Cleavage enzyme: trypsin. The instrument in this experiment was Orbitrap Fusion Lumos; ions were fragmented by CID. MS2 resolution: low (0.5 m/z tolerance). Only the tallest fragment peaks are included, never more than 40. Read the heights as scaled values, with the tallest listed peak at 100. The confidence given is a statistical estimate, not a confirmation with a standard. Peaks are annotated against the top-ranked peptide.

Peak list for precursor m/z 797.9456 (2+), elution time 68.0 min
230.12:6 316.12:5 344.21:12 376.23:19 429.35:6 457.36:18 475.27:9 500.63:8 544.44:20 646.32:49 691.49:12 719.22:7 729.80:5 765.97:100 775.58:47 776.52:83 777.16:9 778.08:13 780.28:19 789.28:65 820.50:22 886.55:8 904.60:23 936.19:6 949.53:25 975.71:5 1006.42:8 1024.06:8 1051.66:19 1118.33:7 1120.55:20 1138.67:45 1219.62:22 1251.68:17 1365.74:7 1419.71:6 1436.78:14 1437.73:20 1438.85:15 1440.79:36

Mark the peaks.
  376.23 y1 +K[TMT6plex]
  475.27 y2 +V
  646.32 y4 +GN
  775.58 y5 +E
  904.60 y6 +E
  1051.66 y7 +F
  1138.67 y8 +S
  1251.68 y9 +L
  344.21 b1 +[TMT6plex]-N
  457.36 b2 +L
  544.44 b3 +S
  691.49 b4 +F
  820.50 b5 +E
  949.53 b6 +E
  1006.42 b7 +G
  1120.55 b8 +N
  1219.62 b9 +V
  886.55 y6-18
  316.12 a1
  429.35 a2
  789.28 precursor-18^2

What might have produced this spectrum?
[TMT6plex]-NLSFEEGNVK[TMT6plex]
Confidence in the match: 99%